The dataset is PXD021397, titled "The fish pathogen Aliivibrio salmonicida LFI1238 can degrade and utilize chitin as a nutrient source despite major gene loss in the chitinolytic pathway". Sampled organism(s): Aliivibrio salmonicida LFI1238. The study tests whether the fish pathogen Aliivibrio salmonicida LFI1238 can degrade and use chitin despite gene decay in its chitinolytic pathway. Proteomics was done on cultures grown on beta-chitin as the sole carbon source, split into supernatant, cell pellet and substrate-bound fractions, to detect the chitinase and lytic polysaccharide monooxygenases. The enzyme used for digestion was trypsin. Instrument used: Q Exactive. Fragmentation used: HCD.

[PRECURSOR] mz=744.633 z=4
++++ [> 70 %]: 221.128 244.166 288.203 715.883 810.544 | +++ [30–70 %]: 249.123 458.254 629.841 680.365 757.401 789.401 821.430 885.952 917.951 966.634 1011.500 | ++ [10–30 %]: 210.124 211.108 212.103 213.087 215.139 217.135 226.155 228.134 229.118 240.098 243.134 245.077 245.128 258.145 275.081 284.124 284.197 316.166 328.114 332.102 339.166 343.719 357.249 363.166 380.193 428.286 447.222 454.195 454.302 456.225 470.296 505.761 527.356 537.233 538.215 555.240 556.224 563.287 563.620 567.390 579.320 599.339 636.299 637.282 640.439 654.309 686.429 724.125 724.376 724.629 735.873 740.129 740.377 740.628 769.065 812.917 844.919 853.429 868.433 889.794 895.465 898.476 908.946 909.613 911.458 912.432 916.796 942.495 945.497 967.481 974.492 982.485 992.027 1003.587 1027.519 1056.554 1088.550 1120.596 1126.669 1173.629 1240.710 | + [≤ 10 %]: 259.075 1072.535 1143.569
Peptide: QVEDTVKEVLEQM[Oxidation]ATTLEGGDRIEIR, probability 99%
Backbone bonds with an ion: 13 of 25
Order taken from the database: Q1-V2, E3-K7, E8-V9, L17-E18, G19-D21, R22-E24, I25-R26
Peak assignments: b2-H2O at 210.124; b2-NH3 at 211.108; b2 at 228.134; y2 at 288.203; b3-H2O at 339.166; y5^2 at 343.719; b4-H2O at 454.195; b8-H2O^2 at 456.225; y8^2 at 458.254; KEVL internal at 470.296; b9-H2O^2 at 505.761; b5-H2O at 555.240; b5-NH3 at 556.224; y10^2 at 579.320; y11^2 at 629.841; b6-H2O at 654.309; y12^2 at 680.365; y5 at 686.429; y13^2 at 715.883; prec-H2O^4 at 740.129; prec-NH3^4 at 740.377; prec-NH3^4 M+1 at 740.628; y14-CH4SO^2 at 757.401; y14^2 at 789.401; y15-CH4SO^2 at 821.430; y15-NH3^2 at 844.919; y15^2 at 853.429; y16-CH4SO^2 at 885.952; y8-NH3 at 898.476; y16-H2O^2 at 908.946; b8-NH3 at 912.432; y24^3 at 916.796; y16^2 at 917.951; y17-CH4SO^2 at 942.495; y17^2 at 974.492; b9-NH3 at 1011.500; y9-NH3 at 1027.519; y19-CH4SO^2 at 1056.554; y19^2 at 1088.550
Probably co-isolated: TFNC[Carbamidomethyl]GVGLIVALPK [z=2] - y2 at 244.166; b2 at 249.123; y3 at 357.249; b3 at 363.166; y4 at 428.286; y5 at 527.356; y6 at 640.439; y8 at 810.544; y9 at 909.613; y10 at 966.634; y11 at 1126.669; y12 at 1240.710